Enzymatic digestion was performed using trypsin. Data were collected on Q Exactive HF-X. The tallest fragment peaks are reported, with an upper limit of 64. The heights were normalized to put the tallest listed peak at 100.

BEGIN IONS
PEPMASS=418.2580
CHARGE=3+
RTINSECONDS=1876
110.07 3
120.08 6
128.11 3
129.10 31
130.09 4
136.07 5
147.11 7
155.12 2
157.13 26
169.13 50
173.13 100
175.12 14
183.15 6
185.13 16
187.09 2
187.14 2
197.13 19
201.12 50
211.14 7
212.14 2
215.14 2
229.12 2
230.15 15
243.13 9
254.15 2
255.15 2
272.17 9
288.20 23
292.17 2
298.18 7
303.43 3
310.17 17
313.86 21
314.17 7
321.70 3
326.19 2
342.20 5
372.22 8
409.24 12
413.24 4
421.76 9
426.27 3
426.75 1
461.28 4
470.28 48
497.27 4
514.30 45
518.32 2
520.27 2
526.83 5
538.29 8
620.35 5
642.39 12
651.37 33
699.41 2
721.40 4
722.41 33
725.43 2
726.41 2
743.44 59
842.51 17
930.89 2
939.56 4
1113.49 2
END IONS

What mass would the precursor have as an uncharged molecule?
1251.752 Da, where the mass equals 3 times (m/z − 1.00728).

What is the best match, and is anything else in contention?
{"SLLPVTKPEIR": 0.99}

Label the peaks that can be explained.
int(PV-CO) = 169.13, a2+ = 173.13, y1+ = 175.12, int(LP-CO) = 183.15, int(PV) = 197.13, b2+ = 201.12, int(LP) = 211.14, int(TK-H2O) = 212.14, int(EI-CO) = 215.14, int(TK) = 230.15, int(EI) = 243.13, y2+ = 288.20, int(PVT) = 298.18, y8+++ = 313.86, y5++ = 321.70, y6++ = 372.22, y7++ = 421.76, int(PVTK) = 426.27, y8-H2O++ = 461.28, y8++ = 470.28, y4-NH3+ = 497.27, y4+ = 514.30, y9++ = 526.83, y5+ = 642.39, y6-H2O+ = 725.43, y6-NH3+ = 726.41, y6+ = 743.44, y7+ = 842.51, y8+ = 939.56